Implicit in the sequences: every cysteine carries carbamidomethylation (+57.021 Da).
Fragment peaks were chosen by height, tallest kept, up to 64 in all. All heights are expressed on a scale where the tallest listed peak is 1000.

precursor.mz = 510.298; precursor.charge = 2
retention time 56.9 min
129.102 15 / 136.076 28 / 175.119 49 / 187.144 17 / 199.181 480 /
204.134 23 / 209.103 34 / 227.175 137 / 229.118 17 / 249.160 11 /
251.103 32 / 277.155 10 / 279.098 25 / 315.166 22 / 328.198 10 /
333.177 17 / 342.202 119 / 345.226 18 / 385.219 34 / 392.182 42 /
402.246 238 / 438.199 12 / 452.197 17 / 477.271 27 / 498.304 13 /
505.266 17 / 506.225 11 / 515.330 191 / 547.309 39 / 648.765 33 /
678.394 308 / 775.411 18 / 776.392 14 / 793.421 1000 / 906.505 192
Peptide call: LLDYLGGIR (99%)
Modifications: none | Intensity explained: 93% | Backbone bonds with an ion: 7 of 8 | Source protein: Small ribosomal subunit protein uS2 (rpsB, A0AA86AL40) | Taxon: Sulfurospirillum multivorans | Neutral mass: 1018.581 Da | Stretches of unproven order: G7-I8
Fragment matches: 175.119 y1, 345.226 y3, 402.246 y4, 515.330 y5, 678.394 y6, 793.421 y7, 906.505 y8, 227.175 b2, 342.202 b3, 505.266 b4, 328.198 y3-NH3, 385.219 y4-NH3, 498.304 y5-NH3, 775.411 y7-H2O, 776.392 y7-NH3, 199.181 a2, 477.271 a4, 229.118 internal LD, 249.160 internal YL-CO, 251.103 internal DY-CO, 277.155 internal YL, 279.098 internal DY, 392.182 internal LDY, 136.076 imm. Y

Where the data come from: Species listed for the study: Sulfurospirillum multivorans and Sulfurospirillum cavolei NBRC 109482. Experimental condition: material: cells; extract: crude extract, short SDS gel cleanup. The digest was prepared with trypsin. The instrument in this experiment was Orbitrap Fusion; ions were fragmented by HCD.